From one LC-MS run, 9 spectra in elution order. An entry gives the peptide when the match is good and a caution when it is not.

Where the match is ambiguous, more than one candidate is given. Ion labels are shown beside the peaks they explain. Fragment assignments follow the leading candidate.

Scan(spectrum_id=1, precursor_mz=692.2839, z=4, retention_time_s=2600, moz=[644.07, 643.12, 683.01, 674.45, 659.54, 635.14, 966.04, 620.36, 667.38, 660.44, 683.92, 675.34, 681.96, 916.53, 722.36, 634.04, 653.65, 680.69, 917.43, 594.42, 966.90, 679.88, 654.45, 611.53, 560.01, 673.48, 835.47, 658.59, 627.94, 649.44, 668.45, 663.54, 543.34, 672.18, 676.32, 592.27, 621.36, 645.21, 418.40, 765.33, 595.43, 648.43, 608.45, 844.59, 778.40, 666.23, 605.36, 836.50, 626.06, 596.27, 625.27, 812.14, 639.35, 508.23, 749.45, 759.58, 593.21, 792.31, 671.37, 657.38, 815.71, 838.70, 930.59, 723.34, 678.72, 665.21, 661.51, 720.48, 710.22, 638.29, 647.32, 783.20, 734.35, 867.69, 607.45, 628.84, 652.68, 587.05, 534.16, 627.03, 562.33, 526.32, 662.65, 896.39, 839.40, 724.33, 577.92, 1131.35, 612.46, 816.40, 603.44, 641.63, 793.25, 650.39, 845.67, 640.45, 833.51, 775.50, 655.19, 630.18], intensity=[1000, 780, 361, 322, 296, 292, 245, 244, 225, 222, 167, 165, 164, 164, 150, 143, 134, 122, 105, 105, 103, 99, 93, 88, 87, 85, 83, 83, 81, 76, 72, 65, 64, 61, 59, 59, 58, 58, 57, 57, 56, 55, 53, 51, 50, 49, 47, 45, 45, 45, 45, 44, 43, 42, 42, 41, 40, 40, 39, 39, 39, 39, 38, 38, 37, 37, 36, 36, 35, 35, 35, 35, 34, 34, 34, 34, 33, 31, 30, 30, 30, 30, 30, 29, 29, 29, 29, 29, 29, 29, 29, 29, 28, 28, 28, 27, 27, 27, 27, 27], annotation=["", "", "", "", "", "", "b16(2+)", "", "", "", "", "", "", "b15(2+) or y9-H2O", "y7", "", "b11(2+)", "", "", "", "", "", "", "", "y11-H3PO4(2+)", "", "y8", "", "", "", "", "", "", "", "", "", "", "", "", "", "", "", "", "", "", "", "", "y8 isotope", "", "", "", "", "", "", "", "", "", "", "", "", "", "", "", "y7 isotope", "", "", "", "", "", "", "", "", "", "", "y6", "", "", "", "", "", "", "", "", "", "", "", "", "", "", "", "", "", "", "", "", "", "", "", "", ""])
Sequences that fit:
1) LEHSKESQES[Phospho]ADQS[Phospho]DVIDSQASSK selected as M+1 - long shot
2) LEHSKES[Phospho]QESADQS[Phospho]DVIDSQASSK selected as M+1 - long shot
3) LEHSKES[Phospho]Q[Deamidated]ES[Phospho]ADQSDVIDSQASSK - long shot
4) LEHSKES[Phospho]QES[Phospho]ADQSDVIDSQASSK selected as M+1 - long shot

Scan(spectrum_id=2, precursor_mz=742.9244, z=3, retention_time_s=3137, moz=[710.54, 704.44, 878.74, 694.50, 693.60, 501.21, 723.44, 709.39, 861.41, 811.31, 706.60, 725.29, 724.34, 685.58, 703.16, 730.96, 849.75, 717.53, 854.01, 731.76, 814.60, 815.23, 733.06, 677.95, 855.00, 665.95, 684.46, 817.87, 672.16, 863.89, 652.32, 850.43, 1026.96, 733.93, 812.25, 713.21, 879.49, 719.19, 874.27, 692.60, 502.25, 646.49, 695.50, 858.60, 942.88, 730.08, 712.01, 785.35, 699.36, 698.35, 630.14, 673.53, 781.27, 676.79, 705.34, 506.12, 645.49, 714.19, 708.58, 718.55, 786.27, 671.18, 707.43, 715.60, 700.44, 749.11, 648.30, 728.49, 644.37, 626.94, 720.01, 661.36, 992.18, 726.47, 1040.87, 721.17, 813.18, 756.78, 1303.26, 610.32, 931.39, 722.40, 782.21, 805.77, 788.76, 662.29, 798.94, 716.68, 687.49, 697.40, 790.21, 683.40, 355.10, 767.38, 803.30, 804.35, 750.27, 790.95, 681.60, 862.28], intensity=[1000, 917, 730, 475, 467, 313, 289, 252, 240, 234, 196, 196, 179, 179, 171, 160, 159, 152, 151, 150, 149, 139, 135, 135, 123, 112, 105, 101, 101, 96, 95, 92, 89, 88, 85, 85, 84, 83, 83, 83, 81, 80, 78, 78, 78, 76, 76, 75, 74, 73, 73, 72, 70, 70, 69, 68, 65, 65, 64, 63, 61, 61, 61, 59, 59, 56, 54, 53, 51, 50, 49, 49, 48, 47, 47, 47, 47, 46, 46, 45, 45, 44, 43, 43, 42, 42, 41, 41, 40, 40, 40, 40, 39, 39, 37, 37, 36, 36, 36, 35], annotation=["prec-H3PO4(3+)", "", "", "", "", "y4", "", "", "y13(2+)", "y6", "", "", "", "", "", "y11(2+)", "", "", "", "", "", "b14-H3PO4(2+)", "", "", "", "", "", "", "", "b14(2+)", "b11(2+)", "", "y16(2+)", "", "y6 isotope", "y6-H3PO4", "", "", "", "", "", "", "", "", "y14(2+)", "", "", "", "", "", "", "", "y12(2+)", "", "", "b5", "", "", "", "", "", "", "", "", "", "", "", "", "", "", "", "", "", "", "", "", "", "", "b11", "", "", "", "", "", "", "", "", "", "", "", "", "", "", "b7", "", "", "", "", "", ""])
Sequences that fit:
1) SSPAYC[Carbamidomethyl]TS[Phospho]S[Phospho]SDIT[Phospho]EPEQK - toss-up
2) SSPAYC[Carbamidomethyl]TSS[Phospho]S[Phospho]DIT[Phospho]EPEQK - long shot
3) SSPAYC[Carbamidomethyl]TS[Phospho]SS[Phospho]DIT[Phospho]EPEQK - long shot
Same sequence; the site is what is uncertain.
Organism: Mus musculus

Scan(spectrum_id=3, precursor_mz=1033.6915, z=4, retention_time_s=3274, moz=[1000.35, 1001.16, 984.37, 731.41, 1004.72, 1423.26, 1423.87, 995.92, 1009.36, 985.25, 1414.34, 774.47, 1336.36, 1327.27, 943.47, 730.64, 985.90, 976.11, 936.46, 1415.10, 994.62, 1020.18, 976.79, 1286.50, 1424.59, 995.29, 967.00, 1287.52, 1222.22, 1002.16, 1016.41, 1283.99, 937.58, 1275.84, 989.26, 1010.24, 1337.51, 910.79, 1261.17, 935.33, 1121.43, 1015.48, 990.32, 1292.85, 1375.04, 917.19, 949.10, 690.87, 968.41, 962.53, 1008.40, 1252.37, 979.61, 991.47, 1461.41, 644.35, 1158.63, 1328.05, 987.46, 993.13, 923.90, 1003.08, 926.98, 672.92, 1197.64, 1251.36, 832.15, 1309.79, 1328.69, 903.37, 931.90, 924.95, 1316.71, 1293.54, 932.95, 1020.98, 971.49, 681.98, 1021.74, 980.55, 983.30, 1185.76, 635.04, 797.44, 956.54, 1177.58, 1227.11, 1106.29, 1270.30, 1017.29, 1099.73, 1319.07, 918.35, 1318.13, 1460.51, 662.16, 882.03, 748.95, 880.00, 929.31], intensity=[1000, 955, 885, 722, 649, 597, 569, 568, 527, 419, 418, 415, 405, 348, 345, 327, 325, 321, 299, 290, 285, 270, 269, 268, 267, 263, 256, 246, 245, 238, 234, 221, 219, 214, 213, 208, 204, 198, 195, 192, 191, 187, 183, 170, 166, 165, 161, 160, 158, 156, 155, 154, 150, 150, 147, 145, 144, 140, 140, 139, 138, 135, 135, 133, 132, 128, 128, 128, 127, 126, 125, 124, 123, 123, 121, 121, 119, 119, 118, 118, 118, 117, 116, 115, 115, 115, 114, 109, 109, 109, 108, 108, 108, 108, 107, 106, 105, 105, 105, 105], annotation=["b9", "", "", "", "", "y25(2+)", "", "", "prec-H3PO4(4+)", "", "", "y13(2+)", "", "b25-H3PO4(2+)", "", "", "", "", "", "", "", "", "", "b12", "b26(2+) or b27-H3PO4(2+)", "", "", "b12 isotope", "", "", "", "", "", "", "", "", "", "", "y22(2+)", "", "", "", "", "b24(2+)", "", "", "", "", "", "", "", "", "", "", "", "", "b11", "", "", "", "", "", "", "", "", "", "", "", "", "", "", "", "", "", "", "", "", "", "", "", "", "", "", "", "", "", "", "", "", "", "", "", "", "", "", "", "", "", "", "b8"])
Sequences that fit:
1) NIQQDNSEAGTQPQVQTDGQQTSQS[Phospho]PPSPELTS[Phospho]EESK selected as M+1 - long shot
2) NIQQDNSEAGTQPQVQTDGQQTSQSPPS[Phospho]PELTS[Phospho]EESK selected as M+1 - long shot
3) NIQQDNSEAGTQPQVQTDGQQTSQS[Phospho]PPSPELTSEES[Phospho]K selected as M+1 - long shot
4) NIQQDNSEAGTQPQVQTDGQQTSQSPPS[Phospho]PELTSEES[Phospho]K selected as M+1 - long shot
Same sequence; the site is what is uncertain.

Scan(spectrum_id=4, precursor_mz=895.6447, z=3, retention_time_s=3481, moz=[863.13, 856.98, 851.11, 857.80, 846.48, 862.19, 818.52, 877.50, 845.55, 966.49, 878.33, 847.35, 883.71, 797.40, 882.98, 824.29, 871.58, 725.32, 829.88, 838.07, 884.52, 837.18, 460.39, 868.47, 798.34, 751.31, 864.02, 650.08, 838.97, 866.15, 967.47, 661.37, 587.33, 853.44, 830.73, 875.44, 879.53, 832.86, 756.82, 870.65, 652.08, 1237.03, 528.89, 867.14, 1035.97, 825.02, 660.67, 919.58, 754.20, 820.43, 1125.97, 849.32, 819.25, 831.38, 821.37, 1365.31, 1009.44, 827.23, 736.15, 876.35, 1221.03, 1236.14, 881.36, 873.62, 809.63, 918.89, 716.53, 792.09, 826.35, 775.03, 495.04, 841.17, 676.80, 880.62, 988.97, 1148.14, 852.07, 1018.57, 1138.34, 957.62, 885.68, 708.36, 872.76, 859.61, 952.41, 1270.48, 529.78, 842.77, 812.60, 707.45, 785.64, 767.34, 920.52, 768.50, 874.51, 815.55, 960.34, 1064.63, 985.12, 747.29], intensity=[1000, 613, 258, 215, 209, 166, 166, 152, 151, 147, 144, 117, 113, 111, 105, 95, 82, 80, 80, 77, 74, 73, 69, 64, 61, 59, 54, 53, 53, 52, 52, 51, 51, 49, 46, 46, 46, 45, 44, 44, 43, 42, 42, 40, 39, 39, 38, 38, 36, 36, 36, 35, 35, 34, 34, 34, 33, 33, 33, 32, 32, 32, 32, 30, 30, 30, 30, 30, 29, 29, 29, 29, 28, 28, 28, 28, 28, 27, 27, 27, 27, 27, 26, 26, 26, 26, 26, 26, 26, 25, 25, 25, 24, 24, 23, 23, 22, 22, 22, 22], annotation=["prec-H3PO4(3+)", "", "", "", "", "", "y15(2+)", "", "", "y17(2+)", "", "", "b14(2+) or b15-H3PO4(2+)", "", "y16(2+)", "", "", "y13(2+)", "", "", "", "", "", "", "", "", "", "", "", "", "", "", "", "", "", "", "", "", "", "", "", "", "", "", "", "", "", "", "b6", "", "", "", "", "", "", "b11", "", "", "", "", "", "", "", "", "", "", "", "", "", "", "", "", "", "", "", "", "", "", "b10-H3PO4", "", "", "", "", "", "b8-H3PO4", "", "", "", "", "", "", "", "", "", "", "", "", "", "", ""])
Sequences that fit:
1) ETC[Carbamidomethyl]S[Phospho]PVS[Phospho]EGEEFSS[Phospho]PATNTC[Carbamidomethyl]GAK - toss-up
2) ET[Phospho]C[Carbamidomethyl]S[Phospho]PVSEGEEFSS[Phospho]PATNTC[Carbamidomethyl]GAK - long shot
3) ETC[Carbamidomethyl]S[Phospho]PVS[Phospho]EGEEFS[Phospho]SPATNTC[Carbamidomethyl]GAK - long shot
4) ET[Phospho]C[Carbamidomethyl]SPVS[Phospho]EGEEFSS[Phospho]PATNTC[Carbamidomethyl]GAK - long shot
Same sequence; the site is what is uncertain.
Organism: Mus musculus

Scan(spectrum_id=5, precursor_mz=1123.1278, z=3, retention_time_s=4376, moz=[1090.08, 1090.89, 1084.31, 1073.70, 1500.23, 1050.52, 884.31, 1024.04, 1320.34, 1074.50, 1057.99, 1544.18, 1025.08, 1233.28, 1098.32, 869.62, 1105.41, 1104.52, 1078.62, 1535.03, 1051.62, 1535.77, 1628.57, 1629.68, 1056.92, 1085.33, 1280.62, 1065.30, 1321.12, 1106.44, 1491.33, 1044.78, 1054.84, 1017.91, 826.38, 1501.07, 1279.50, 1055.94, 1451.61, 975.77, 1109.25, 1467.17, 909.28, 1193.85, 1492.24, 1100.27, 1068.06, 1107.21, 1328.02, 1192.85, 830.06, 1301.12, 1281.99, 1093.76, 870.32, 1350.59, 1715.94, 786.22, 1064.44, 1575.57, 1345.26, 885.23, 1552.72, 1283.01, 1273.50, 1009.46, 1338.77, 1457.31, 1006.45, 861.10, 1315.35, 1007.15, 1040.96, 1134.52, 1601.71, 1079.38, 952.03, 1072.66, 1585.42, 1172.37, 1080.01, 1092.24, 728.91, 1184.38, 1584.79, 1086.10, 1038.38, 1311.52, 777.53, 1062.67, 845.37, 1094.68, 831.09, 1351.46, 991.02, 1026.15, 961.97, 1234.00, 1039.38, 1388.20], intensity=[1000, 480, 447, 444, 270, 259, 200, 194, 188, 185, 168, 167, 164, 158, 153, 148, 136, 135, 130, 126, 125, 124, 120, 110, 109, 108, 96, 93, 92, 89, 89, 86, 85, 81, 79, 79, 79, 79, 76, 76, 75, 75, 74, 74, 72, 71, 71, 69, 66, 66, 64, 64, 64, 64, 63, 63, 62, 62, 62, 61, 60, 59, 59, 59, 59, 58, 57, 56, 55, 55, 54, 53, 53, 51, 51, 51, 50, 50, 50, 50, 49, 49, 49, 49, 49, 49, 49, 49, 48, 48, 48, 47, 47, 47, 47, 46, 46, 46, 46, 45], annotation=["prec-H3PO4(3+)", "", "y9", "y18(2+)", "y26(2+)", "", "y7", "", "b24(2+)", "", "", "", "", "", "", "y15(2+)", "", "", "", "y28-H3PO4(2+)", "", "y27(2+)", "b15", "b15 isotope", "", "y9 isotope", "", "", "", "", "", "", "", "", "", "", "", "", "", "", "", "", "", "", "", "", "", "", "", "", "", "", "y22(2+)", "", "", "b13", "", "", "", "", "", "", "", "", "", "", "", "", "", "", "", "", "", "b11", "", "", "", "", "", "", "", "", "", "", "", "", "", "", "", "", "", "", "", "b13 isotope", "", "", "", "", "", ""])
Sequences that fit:
1) AQPAPPELNSESEDYS[Phospho]PSSSETVRSPNS[Phospho]PF selected as M+1 - long shot
2) AQPAPPELNSESEDYS[Phospho]PSSSETVRS[Phospho]PNSPF selected as M+1 - long shot
3) AQPAPPELNSESEDYSPS[Phospho]SSETVRSPNS[Phospho]PF selected as M+1 - long shot
4) AQPAPPELNSESEDYSPS[Phospho]SSETVRS[Phospho]PNSPF selected as M+1 - long shot
Same sequence; the site is what is uncertain.

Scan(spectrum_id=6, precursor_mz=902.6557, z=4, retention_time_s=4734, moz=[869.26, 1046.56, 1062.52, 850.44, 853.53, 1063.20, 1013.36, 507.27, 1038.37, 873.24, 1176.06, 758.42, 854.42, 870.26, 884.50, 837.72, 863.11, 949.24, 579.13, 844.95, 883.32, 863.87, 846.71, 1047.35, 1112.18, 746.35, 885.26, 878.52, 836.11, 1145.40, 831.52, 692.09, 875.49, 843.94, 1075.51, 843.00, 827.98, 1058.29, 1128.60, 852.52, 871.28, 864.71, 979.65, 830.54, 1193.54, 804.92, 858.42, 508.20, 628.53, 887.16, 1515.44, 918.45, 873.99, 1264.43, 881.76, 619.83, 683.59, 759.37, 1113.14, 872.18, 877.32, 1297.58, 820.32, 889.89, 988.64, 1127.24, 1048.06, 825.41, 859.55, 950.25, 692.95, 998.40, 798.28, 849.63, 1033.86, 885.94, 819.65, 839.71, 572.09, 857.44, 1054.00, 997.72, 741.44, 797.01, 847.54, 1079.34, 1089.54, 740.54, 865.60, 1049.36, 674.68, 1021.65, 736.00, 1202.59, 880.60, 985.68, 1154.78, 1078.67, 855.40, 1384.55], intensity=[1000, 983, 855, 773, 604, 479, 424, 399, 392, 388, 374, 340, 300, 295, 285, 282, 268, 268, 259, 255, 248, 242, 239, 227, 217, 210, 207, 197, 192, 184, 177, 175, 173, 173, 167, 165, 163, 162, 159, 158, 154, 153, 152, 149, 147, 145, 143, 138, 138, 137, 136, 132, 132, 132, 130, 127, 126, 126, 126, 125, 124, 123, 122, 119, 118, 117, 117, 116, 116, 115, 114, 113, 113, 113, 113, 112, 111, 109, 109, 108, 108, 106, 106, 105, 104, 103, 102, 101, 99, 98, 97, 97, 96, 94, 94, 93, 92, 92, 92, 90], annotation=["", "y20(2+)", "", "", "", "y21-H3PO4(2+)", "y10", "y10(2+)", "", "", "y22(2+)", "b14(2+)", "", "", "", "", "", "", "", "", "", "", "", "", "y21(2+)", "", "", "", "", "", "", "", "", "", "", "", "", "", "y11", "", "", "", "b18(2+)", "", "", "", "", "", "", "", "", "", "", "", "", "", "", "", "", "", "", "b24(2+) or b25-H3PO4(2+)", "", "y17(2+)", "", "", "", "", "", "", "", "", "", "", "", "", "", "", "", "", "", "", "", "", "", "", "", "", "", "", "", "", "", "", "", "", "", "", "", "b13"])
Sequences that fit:
1) EVDPSTGELQSLQMPESEGPSS[Phospho]LDPSQEGPTGLK selected as M+1 - toss-up
2) EVDPSTGELQSLQMPESEGPS[Phospho]SLDPSQEGPTGLK selected as M+1 - long shot
3) EVDPSTGELQSLQMPES[Phospho]EGPSSLDPSQEGPTGLK selected as M+1 - long shot
Same sequence; the site is what is uncertain.
Organism: Mus musculus

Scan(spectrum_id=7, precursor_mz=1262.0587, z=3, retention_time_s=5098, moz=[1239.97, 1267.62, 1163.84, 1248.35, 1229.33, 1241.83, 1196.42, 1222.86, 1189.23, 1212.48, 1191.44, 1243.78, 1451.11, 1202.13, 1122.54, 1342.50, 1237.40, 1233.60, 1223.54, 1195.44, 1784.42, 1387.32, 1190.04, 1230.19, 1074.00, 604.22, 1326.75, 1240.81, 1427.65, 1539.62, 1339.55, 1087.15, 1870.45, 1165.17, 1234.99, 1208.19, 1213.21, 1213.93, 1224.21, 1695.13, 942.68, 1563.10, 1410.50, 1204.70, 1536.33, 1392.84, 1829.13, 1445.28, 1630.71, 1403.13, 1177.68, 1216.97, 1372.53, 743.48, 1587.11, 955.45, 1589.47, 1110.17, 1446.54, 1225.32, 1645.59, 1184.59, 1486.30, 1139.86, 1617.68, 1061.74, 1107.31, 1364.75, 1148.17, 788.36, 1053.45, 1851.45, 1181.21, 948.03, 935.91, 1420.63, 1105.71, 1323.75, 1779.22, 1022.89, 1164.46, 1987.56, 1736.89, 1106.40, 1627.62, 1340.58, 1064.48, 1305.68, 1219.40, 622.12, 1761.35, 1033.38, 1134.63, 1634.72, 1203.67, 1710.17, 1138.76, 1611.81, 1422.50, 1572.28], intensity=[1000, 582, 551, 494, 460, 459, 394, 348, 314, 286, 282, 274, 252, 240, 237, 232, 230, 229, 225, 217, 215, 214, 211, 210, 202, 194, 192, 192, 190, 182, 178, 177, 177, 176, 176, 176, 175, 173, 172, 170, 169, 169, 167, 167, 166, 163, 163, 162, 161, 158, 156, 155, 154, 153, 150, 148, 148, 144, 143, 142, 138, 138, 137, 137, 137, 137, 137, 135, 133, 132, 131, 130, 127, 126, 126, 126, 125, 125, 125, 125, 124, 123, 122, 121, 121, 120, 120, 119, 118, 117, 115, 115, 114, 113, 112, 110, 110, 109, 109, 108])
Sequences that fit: unknown

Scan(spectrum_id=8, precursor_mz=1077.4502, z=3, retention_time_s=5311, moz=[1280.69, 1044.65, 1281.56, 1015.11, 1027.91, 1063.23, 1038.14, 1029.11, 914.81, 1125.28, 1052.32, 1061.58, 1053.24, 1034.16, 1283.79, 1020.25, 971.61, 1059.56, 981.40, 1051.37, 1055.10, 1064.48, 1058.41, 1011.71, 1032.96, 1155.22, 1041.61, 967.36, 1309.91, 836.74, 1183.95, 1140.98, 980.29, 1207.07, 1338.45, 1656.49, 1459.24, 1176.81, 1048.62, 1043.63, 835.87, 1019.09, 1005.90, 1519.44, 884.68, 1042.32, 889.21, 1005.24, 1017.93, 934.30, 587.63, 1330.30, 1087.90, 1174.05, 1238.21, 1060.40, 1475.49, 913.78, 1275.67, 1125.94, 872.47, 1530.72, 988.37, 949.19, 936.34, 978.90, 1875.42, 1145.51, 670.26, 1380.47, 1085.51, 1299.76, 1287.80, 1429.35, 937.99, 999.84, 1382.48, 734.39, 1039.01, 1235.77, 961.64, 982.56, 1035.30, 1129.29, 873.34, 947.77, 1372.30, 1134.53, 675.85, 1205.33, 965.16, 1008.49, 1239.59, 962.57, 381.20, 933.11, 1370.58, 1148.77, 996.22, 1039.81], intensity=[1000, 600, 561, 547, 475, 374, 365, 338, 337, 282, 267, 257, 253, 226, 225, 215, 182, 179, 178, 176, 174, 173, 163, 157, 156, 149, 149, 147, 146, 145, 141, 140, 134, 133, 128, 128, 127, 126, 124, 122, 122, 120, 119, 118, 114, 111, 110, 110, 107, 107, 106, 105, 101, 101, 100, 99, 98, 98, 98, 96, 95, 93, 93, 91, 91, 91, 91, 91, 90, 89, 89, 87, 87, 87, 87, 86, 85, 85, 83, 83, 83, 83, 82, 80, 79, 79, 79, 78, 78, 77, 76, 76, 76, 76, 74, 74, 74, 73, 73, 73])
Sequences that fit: no confident match

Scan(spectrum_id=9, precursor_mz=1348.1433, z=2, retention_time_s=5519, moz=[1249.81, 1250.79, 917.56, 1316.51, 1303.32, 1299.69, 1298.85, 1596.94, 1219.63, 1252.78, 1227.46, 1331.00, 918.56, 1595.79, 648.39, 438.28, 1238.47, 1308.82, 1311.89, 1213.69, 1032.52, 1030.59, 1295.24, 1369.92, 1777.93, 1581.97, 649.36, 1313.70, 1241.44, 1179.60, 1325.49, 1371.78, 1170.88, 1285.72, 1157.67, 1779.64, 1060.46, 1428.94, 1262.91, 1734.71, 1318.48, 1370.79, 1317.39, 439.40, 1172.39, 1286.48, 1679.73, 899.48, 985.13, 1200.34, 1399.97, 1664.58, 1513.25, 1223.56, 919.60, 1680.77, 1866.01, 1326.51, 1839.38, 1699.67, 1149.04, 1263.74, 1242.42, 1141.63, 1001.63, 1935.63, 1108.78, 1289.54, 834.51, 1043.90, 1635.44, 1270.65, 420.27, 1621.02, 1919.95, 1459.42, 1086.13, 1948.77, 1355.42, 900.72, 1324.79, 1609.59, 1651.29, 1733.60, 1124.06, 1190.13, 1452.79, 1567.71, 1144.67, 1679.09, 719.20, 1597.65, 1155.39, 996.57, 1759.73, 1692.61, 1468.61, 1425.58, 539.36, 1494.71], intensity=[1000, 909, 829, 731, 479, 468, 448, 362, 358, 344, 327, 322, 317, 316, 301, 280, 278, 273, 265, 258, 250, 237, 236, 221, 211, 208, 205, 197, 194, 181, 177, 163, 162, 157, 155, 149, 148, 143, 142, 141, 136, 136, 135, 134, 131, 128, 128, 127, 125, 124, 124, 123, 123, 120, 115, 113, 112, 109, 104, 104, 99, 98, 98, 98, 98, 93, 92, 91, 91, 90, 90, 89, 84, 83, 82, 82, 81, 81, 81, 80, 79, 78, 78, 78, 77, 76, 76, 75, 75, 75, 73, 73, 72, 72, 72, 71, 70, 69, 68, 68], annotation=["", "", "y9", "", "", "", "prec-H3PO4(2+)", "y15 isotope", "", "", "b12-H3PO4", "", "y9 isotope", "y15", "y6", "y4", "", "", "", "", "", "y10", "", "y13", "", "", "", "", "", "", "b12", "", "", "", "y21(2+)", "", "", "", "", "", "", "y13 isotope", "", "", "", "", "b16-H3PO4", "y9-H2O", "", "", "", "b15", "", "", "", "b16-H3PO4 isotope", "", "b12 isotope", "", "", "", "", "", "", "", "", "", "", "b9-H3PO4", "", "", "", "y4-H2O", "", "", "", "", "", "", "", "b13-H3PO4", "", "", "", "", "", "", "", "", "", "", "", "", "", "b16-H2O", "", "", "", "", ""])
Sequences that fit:
1) GIPLPTGDT[Phospho]S[Phospho]PEPELLPGDPLPPPK selected as M+1 - toss-up
2) GIPLPT[Phospho]GDTS[Phospho]PEPELLPGDPLPPPK selected as M+1 - long shot
Same sequence; the site is what is uncertain.
Organism: Mus musculus

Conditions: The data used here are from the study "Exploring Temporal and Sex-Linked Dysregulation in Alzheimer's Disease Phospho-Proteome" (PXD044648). Species: Mus musculus. Hippocampus lysed in 2% SDS with protease/phosphatase inhibitors, FASP digestion with LysC/trypsin, C18 desalting, TiO2 phosphopeptide enrichment; 300 ng injected, randomized; NanoAcquity UPLC with Orbitrap Elite LC-MS/MS. Experimental condition: material: hippocampus; time: 9 months of age; extract: TiO2-enriched phosphopeptides. The digestion used trypsin. Setup: LTQ Orbitrap Elite, CID. Expect fragment mass errors of up to 0.5 m/z.